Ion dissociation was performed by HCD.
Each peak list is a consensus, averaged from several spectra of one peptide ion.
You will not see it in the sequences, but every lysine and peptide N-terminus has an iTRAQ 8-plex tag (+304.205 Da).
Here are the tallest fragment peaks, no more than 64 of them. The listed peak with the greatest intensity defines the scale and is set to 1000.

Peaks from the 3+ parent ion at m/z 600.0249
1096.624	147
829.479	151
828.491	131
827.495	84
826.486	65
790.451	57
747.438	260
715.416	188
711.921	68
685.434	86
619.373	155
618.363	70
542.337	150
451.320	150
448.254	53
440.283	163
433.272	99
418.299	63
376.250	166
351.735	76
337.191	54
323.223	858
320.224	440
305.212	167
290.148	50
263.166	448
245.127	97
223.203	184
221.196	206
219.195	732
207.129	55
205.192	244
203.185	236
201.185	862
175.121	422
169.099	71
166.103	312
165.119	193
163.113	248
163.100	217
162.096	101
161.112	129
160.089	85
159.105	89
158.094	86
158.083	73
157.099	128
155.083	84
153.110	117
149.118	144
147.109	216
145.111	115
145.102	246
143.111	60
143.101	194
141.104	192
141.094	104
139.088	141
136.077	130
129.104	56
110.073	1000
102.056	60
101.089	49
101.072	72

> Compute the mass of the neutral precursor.
From (m/z − 1.00728) × 3 we get 1797.053 Da.

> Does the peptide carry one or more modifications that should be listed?
No, nothing to report.

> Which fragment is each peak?
175.12 -> y1 +R, 448.25 -> y4 +SVS, 618.36 -> y6 +GI, 715.42 -> y7 +P, 1096.62 -> y11, 711.92 -> y14++ +GIR, 376.25 -> b1 +A, 433.27 -> b2 +G, 351.74 -> b4++ +IR, 542.34 -> b8++, 619.37 -> b10++ +PG, 158.09 -> y1-NH3, 245.13 -> y2-NH3, 685.43 -> b4-NH3, 305.21 -> cleaved tag

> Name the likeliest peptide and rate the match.
  AGIRPAVNPGISVSR - high

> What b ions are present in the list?
b1, b2, b4, b8 and b10.

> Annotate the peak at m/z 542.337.
m/z 542.337 is assigned as b8++, that is, the first 8 residues (AGIRPAVN), charge 2+.

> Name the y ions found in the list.
y1, y4, y6, y7, y11 and y14.

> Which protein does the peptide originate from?
ATP synthase subunit alpha (atpA, P0ABB0), residues 362 to 376.